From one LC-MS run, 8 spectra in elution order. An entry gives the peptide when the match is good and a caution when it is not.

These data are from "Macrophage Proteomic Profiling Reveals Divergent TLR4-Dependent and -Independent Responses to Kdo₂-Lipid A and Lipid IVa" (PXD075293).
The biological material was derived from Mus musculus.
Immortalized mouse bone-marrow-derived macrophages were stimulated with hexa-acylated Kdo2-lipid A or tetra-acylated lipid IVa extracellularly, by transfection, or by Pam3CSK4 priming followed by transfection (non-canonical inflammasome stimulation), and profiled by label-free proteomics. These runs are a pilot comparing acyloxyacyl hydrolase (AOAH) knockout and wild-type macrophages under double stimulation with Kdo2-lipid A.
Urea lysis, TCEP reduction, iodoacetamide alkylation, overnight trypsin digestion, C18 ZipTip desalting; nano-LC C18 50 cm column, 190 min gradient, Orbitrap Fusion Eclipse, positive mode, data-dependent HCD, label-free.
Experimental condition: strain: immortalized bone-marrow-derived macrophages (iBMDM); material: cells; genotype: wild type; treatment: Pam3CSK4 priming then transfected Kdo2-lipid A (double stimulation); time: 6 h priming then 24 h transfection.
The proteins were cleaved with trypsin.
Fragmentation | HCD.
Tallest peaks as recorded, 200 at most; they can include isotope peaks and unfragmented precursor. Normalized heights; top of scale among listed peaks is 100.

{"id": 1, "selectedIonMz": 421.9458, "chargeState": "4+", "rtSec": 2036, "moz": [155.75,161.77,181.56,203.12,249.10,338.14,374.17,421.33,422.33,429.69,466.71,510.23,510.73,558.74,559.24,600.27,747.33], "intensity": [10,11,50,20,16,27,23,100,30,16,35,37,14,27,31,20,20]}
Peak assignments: 600.27 y4; 747.33 y5 +F; 374.17 y5++; 466.71 y7++ +GQ; 510.23 y8++ +S; 338.14 b3 +EHA; 429.69 y6-NH3++; 558.74 y9-NH3++; 249.10 b2-H2O; 510.73 y8++ M+1; 559.24 y9-NH3++ M+1
Ranking:
1) EHAITNSGQFHC(+57.02)QR | 0.90
Modifications: carbamidomethylation on C12
Chemical formula: C69H105N25O23S
Protein: Nck-associated protein 1-like (Nckap1l, Q8K1X4)

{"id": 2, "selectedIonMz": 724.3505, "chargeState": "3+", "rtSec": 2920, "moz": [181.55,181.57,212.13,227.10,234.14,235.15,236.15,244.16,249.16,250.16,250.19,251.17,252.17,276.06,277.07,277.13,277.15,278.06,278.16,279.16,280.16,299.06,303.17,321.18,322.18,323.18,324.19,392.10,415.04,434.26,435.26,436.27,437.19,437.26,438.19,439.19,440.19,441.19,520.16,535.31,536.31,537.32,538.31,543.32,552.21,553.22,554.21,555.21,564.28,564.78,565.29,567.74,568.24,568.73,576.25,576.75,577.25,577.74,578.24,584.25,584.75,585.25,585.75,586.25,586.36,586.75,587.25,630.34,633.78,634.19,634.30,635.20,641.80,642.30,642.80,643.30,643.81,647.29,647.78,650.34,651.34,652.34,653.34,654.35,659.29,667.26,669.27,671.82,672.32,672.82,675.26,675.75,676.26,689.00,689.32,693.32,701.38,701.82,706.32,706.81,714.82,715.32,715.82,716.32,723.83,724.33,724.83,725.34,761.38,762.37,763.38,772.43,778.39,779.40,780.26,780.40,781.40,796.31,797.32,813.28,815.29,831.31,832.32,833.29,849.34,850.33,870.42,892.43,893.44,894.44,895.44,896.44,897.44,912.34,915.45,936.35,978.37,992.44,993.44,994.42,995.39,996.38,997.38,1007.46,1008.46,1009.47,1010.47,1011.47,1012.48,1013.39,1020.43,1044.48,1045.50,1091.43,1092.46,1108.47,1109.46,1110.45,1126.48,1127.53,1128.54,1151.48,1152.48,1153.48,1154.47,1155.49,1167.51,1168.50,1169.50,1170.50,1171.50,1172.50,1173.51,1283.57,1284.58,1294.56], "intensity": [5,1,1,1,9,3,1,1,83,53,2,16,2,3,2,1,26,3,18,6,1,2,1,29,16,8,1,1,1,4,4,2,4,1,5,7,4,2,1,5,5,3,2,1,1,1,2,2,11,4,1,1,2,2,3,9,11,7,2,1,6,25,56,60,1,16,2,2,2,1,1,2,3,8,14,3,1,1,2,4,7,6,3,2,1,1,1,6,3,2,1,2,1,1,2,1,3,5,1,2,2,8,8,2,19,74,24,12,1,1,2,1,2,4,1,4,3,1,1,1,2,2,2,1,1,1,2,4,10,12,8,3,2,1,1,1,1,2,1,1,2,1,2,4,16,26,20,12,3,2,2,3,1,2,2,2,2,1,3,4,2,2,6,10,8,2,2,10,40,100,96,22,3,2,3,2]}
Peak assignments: 244.16 y2 +PK; 543.32 y5 +PTT; 630.34 y6 +S; 701.38 y7 +A; 772.43 y8 +A; 564.28 y11++ +PEE; 915.45 b9; 1044.48 b10 +E; 564.78 y11++ M+1; 565.29 y11++ M+2
Ranking:
1) SSPKEEVASEPEEAASPTTPK | 0.90
Modifications: none
Chemical formula: C91H147N23O38
Protein: Nucleolar protein 56 (Nop56, Q9D6Z1)

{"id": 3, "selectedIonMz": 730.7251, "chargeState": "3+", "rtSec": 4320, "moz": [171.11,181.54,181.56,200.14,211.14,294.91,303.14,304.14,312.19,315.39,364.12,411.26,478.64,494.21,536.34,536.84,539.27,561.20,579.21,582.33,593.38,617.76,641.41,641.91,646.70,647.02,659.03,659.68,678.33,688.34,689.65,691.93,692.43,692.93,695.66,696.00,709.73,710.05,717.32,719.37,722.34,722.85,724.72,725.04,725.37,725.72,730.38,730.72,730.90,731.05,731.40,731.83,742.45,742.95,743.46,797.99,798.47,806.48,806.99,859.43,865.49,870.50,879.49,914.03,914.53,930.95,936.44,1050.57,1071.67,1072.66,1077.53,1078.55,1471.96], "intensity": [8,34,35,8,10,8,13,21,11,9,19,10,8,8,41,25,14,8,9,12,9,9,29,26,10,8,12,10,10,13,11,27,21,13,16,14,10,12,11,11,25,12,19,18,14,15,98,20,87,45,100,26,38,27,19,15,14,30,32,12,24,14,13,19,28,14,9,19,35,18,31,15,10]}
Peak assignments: 1071.67 y10; 536.34 y10++; 641.41 y12++ +PI; 691.93 y13++ +T; 742.45 y14++ +T; 806.48 y15++ +Q; 870.50 y16++ +Q; 914.03 y17++ +S; 364.12 b3 +SEM(+15.99); 579.21 b5 +SQ; 561.20 b5-H2O; 724.72 precursor-H2O+++; 312.19 internal-TPI; 536.84 y10++ M+1; 641.91 y12++ M+1; 692.43 y13++ M+1; 692.93 y13++ M+2; 742.95 y14++ M+1; 806.99 y15++ M+1; 914.53 y17++ M+1
Ranking:
1) SEM(+15.99)SQQTTPIPAPRPPLPVK | 0.90
Modifications: oxidation on M3
Chemical formula: C96H160N26O30S
Protein: Phosphatidylinositol 3,4,5-trisphosphate 5-phosphatase 1 (Inpp5d, Q9ES52)

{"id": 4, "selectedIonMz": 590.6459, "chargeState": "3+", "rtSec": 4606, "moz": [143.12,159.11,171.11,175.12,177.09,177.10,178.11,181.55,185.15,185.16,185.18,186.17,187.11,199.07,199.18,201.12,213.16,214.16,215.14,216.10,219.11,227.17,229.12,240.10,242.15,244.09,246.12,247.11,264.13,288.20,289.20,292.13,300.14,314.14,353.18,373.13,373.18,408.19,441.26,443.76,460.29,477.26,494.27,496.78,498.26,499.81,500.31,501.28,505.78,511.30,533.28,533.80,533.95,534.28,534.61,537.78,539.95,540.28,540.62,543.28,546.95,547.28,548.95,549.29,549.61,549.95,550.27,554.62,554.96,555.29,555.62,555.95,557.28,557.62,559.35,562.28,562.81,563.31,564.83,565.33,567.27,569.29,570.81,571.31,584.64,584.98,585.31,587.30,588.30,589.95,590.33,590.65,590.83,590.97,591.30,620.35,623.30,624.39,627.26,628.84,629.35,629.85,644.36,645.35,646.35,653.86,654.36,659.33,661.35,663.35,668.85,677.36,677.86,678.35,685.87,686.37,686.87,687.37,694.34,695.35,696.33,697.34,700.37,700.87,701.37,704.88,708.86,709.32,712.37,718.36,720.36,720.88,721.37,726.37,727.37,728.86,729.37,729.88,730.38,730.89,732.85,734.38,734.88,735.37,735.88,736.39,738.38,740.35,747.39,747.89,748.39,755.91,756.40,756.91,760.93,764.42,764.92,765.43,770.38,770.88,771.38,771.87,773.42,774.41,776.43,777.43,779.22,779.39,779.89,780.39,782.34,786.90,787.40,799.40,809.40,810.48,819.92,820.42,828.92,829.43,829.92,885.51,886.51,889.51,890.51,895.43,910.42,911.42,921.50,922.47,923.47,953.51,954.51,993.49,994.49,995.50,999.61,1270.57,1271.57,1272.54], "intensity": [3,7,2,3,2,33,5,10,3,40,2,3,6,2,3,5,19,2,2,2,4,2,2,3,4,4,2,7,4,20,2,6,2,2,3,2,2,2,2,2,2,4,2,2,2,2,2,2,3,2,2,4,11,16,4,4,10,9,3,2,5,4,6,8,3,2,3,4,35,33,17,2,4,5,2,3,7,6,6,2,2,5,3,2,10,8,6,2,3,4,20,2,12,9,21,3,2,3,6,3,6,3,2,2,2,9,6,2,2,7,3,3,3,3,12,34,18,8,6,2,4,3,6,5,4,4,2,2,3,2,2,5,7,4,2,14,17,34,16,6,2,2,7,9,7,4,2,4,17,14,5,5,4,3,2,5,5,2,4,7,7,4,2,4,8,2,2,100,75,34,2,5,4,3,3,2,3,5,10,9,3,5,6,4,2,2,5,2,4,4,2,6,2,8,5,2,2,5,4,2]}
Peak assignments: 175.12 y1 +R; 288.20 y2 +L; 663.35 y5 +LM(+15.99)D; 776.43 y6 +I; 889.51 y7 +L; 570.81 y9++ +NH; 728.86 y13++; 779.39 y14++ +T; 828.92 y15++ +V; 213.16 b2 +IV; 747.39 y14-CH4SO++; 770.38 y14-H2O++; 770.88 y14-NH3++; 819.92 y15-H2O++; 732.85 b14-H2O++; 185.16 a2; 584.64 precursor-H2O+++; 590.65 precursor+++; 216.10 internal-TGG; 186.17 a2 M+1; 214.16 b2 M+1; 289.20 y2 M+1; 571.31 y9++ M+1; 584.98 precursor-H2O+++ M+1; 585.31 precursor-H2O+++ M+2; 747.89 y14-CH4SO++ M+1; 748.39 y14-CH4SO++ M+2; 771.38 y14-NH3++ M+1; 771.87 y14-NH3++ M+2; 777.43 y6 M+1; 779.89 y14++ M+1; 780.39 y14++ M+2; 820.42 y15-H2O++ M+1; 829.43 y15++ M+1
Ranking:
1) IVTGGSDNHLILM(+15.99)DLR | 0.99
Modifications: oxidation on M13
Chemical formula: C75H128N22O25S
Protein: Serine hydroxymethyltransferase, cytosolic (Shmt1, P50431)

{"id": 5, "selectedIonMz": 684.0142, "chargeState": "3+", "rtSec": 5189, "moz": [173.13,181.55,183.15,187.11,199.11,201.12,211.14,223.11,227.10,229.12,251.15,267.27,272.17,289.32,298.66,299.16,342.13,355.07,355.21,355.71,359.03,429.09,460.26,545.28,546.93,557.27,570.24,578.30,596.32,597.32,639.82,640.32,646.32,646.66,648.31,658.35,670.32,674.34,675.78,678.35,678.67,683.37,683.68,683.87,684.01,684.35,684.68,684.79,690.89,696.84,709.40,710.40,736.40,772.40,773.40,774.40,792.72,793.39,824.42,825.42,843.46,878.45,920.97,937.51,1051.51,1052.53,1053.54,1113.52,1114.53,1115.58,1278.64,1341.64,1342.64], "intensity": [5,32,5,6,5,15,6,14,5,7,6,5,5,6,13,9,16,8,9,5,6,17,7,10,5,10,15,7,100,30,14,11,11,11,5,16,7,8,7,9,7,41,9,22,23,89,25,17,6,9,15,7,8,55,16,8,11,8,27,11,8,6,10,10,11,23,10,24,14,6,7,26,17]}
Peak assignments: 596.32 y6; 298.66 y6++; 709.40 y7 +I; 355.21 y7++; 824.42 y8 +D; 937.51 y9 +L; 1052.53 y10 +D; 1278.64 y12 +PE; 639.82 y12++; 696.84 y13++ +N; 646.32 y18+++; 211.14 b2 +IP; 658.35 b6; 772.40 b7 +N; 1113.52 b10 +PED; 1341.64 b12 +LD; 578.30 y6-H2O; 460.26 y9-H2O++; 183.15 a2; 678.35 precursor-NH3+++; 684.01 precursor+++; 199.11 internal-PE-CO; 201.12 internal-DL-CO; 227.10 internal-PE; 229.12 internal-DL; 342.13 internal-PED; 545.28 internal-PSNFV; 570.24 internal-PEDLD; 299.16 y6++ M+1; 355.71 y7++ M+1; 597.32 y6 M+1; 646.66 y18+++ M+1; 773.40 b7 M+1; 774.40 b7 M+2; 825.42 y8 M+1; 1053.54 y10 M+1; 1114.53 b10 M+1; 1342.64 b12 M+1
Ranking:
1) IPSNFVNPEDLDIPGHASK | 0.90
Modifications: none
Chemical formula: C91H140N24O30
Protein: Tyrosine-protein phosphatase non-receptor type 7 (Ptpn7, Q8BUM3)

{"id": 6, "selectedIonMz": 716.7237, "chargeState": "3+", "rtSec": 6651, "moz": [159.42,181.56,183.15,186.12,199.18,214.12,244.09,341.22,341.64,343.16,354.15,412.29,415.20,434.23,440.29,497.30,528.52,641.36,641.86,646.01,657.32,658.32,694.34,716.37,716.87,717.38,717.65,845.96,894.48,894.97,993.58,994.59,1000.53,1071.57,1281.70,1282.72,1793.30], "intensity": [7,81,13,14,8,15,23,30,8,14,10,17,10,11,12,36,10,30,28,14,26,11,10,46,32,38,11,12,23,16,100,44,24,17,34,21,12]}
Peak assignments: 1000.53 y9; 1071.57 y10 +A; 1281.70 y12 +PL; 641.36 y12++; 244.09 b2 +NE; 343.16 b3 +V; 657.32 b6 +SLN; 641.86 y12++ M+1
Ranking:
1) NEVSLNPLPLATEEGNPLLK | 0.90
Modifications: none
Chemical formula: C95H158N24O32
Protein: Neutral amino acid transporter B(0) (Slc1a5, P51912)

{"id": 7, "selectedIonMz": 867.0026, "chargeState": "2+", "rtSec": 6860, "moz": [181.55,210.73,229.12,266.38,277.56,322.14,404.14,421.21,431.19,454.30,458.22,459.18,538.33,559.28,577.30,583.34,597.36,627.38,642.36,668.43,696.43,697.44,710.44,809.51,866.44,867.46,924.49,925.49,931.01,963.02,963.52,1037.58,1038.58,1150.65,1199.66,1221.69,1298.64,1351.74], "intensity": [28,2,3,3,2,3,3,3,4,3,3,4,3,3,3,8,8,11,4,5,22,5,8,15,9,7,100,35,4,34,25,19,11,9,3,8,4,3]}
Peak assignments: 642.36 y6; 924.49 y9 +PGQ; 1037.58 y10 +L; 1150.65 y11 +L; 1221.69 y12 +A; 583.34 b6; 696.43 b7 +L; 809.51 b8 +L; 668.43 a7; 925.49 y9 M+1; 1038.58 y10 M+1
Ranking:
1) VGLLEALLPGQPEAVAR | 0.90
Modifications: none
Chemical formula: C78H133N21O23

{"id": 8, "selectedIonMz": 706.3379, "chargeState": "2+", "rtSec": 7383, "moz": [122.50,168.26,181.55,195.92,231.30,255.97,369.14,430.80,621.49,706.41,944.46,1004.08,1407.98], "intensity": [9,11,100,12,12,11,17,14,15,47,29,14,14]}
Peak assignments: 944.46 y7; 369.14 b3 +(-17.03)-QQE
Ranking:
1) (-17.03)-QQEVFM(+15.99)FLTNR | 0.60